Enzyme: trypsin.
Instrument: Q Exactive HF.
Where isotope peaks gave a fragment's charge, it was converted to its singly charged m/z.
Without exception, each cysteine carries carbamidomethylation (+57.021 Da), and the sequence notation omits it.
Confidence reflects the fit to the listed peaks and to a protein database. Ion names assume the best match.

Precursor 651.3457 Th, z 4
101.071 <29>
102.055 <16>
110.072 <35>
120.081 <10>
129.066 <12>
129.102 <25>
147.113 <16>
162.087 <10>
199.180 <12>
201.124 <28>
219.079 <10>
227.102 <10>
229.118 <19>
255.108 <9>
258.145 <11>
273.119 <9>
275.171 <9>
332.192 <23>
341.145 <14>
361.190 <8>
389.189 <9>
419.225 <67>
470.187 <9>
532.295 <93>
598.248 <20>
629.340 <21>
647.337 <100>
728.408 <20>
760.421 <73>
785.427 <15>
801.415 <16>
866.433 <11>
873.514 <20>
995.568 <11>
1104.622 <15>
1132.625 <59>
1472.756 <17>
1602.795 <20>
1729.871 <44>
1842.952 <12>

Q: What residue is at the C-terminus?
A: K, that is, lysine.

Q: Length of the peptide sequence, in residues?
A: 23 residues.

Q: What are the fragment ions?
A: y1 (147.11); y2 (275.17); y3 (332.19); y4 (419.23); y6 (647.34); y7 (760.42); y8 (873.51); b4 (532.30); b5 (629.34); b6 (728.41); b7 (785.43); b9 (995.57); b10 (1132.63); b13 (1472.76); b14++ (801.42); b15 (1729.87); b16 (1842.95); y1-H2O (129.10); y2-NH3 (258.15); b2-NH3 (255.11); internal IS (201.12); internal PE (227.10); internal ID (229.12); internal SGQ (273.12); internal PEN (341.15); internal PENE (470.19); internal PENEQ (598.25); Q immonium (101.07); E immonium (102.06); H immonium (110.07); F immonium (120.08)

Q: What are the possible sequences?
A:
1. DRFLPVGPLHPENEQLIDISGQK, firm, 99%

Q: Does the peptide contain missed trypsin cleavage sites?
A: No cut occurred after R2, so the count is 1.

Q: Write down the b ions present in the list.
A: b4, b5, b6, b7, b9, b10, b13, b14, b15 and b16.